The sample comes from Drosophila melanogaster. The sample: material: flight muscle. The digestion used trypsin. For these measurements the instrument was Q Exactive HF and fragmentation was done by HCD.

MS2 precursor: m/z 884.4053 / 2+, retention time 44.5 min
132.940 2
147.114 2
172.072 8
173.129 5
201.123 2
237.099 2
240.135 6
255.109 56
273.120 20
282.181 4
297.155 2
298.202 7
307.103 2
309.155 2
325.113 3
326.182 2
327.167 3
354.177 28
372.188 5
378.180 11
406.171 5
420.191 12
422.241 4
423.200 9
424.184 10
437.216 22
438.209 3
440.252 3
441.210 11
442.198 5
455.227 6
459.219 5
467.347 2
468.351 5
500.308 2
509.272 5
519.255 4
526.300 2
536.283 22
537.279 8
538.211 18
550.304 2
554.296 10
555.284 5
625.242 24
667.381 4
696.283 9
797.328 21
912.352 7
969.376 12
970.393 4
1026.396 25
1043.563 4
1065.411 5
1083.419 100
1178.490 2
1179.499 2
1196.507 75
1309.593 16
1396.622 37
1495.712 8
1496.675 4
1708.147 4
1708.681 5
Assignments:
  147.114 y_1
  378.180 y_3
  538.211 y_4
  625.242 y_5
  696.283 y_6
  797.328 y_7
  912.352 y_8
  969.376 y_9
  1026.396 y_10
  1083.419 y_11
  1196.507 y_12
  1309.593 y_13
  1396.622 y_14
  172.072 b_2
  273.120 b_3
  372.188 b_4
  459.219 b_5
  201.123 y_2-NH3
  1065.411 y_11-H2O
  1178.490 y_12-H2O
  255.109 b_3-H2O
  354.177 b_4-H2O
  441.210 b_5-H2O
  442.198 b_5-NH3
  554.296 b_6-H2O
  555.284 b_6-NH3
  667.381 b_7-H2O
  1179.499 y_12-H2O+i
Suggested sequence: NGTVSIIGGGDTASC(cam)C(cam)AK, 0.99
Elemental formula: C69H118N22O28S2 | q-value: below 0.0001 | Organism: Drosophila melanogaster | Order not fixed by the main ion series: N1-G2, C16-A17